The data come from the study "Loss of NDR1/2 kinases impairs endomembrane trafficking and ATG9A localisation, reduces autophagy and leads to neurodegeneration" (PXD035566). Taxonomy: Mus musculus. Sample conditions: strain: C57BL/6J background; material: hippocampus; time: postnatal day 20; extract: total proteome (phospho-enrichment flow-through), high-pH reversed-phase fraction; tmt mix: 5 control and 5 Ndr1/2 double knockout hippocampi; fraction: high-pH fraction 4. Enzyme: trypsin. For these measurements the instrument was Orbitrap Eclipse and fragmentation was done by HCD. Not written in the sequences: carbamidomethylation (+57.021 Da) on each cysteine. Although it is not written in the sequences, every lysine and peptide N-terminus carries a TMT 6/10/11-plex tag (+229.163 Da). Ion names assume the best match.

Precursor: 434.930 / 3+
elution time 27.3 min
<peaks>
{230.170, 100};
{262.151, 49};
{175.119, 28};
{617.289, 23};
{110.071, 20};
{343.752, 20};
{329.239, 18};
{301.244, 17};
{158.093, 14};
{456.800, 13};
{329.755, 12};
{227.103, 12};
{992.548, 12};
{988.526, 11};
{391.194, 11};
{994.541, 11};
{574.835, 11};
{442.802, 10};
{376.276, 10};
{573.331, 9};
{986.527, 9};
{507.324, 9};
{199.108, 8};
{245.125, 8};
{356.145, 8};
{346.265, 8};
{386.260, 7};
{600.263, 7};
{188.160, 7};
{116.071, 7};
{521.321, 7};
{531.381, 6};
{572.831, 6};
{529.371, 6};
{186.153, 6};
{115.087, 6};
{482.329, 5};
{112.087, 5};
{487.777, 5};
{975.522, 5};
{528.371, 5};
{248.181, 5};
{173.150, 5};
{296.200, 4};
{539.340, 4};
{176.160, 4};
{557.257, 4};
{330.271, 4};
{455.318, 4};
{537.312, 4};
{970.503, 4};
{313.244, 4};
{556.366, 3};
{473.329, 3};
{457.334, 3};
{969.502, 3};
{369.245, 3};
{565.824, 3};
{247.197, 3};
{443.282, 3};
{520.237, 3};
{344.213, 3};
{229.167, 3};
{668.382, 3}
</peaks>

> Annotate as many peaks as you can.
175.119 [y(1) +R] | 262.151 [y(2) +S] | 391.194 [y(3) +E] | 520.237 [y(4) +E] | 617.289 [y(5) +P] | 487.777 [y(6) 2+ +K] | 329.239 [b(1) +V] | 343.752 [b(2) 2+ +K] | 456.800 [b(4) 2+ +PE] | 521.321 [b(5) 2+ +E] | 158.093 [y(1)-NH3] | 245.125 [y(2)-NH3] | 600.263 [y(5)-NH3] | 301.244 [a(1)] | 356.145 [PEE internal] | 112.087 [imm R-NH3] | 230.170 [intact tag]

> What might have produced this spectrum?
VKPEESR (confidence 99%)

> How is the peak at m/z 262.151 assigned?
It is y(2) at m/z 262.151: the last 2 residues (SR), charge 1+.

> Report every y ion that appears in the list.
y1, y2, y3, y4, y5 and y6.